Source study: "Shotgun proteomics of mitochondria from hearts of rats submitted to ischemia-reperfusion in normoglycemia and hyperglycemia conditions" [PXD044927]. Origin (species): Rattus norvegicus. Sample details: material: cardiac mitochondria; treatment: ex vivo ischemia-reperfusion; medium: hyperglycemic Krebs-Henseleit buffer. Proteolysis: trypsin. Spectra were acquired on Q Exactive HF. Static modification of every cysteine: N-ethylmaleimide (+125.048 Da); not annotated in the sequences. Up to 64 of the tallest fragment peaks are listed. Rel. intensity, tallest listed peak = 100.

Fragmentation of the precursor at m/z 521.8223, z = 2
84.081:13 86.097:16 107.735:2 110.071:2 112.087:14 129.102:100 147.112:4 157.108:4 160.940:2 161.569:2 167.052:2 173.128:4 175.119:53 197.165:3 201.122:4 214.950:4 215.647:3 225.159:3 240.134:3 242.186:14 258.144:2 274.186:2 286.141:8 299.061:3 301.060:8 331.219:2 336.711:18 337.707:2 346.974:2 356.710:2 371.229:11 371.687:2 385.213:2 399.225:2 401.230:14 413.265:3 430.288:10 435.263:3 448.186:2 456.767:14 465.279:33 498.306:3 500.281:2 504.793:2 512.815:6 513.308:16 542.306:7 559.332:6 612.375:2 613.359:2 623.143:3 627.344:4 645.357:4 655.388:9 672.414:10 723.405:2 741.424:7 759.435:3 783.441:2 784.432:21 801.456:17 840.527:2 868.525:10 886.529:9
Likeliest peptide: LKELEVRR (0.99)
Error: +0.5 ppm; Explained intensity: 62%; Bond coverage: 7 of 7; Organism: Rattus norvegicus; Stretches of unproven order: none
Identified fragments:
84.081: immonium K-NH3
86.097: immonium L/I
112.087: immonium R-NH3
157.108: y1-H2O
175.119: y1
225.159: b2-NH3
240.134: internal KE-H2O
242.186: b2
258.144: internal KE
331.219: y2
336.711: y5²⁺
371.229: b3
401.230: y6²⁺
413.265: y3-NH3
430.288: y3
456.767: y7-NH3²⁺
465.279: y7²⁺
498.306: internal LEVR
512.815: precursor-H2O²⁺
513.308: precursor-NH3²⁺
542.306: y4-NH3
559.332: y4
613.359: b5
655.388: y5-NH3
672.414: y5
783.441: y6-H2O
784.432: y6-NH3
801.456: y6
840.527: a7
868.525: b7